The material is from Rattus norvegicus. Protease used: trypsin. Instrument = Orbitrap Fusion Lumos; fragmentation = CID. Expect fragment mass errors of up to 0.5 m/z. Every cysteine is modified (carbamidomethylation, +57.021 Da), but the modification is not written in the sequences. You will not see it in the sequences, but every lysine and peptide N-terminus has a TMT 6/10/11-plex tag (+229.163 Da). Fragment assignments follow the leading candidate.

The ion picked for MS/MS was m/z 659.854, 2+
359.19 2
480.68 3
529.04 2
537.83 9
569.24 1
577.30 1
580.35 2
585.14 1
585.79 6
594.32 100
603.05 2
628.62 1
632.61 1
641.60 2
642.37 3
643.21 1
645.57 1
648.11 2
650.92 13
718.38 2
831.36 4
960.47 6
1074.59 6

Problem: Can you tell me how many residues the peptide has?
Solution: 10 amino acid residues.

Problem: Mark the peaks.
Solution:
718.38	b5
831.36	b6
1074.59	b8
650.92	parent-H2O^2

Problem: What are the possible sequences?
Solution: ETSGNLENLL
Confidence in the match: almost certain, 99%

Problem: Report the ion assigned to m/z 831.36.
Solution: At m/z 831.36: b6, corresponding to the first 6 residues (ETSGNL), charge 1+.

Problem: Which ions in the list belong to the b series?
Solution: b5, b6 and b8.